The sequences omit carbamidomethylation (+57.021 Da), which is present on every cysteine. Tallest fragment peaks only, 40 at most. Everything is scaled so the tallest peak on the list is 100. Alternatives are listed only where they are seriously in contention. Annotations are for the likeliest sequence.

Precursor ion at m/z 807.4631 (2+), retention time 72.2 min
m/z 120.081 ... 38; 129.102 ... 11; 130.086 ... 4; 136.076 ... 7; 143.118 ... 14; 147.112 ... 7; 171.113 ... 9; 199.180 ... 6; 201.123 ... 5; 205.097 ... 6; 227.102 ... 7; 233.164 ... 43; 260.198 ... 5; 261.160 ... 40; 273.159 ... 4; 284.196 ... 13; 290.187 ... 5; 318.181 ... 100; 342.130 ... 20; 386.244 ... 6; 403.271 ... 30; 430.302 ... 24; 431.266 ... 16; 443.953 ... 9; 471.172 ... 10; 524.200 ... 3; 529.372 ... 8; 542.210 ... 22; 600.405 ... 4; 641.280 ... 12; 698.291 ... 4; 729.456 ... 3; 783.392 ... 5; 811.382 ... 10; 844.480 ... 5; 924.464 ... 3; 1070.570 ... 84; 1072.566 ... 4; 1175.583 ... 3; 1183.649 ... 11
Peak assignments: 147.11 = y1 +K; 260.20 = y2 +I; 430.30 = y4 +GL; 529.37 = y5 +V; 600.41 = y6 +A; 729.46 = y7 +E; 844.48 = y8 +D; 1070.57 = y10 +PE; 1183.65 = y11 +L; 261.16 = b2 +IF; 318.18 = b3 +G; 431.27 = b4 +I; 129.10 = y1-H2O; 130.09 = y1-NH3; 233.16 = a2; 290.19 = a3; 403.27 = a4; 143.12 = int(GI-CO); 171.11 = int(GI); 205.10 = int(FG); 227.10 = int(PE); 284.20 = int(GIL); 342.13 = int(PED); 471.17 = int(PEDE); 542.21 = int(PEDEA); 641.28 = int(PEDEAV); 120.08 = imm(F)
Matches:
1. IFGILPEDEAVGLIK (0.99)
Modifications: none; Formula: C76H124N16O22; Theoretical neutral mass: 1612.9076 Da; Precursor mass error: +2.5 ppm; Share of listed intensity explained: 88%; Measured neutral mass: 1612.912 Da; Order not shown by the fragments: I1-F2, P6-E7, G12-L13

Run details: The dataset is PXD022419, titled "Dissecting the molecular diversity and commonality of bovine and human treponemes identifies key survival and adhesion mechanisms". Experimental condition: material: cell pellet. Peptides were generated by digestion with trypsin. MS used: Q Exactive.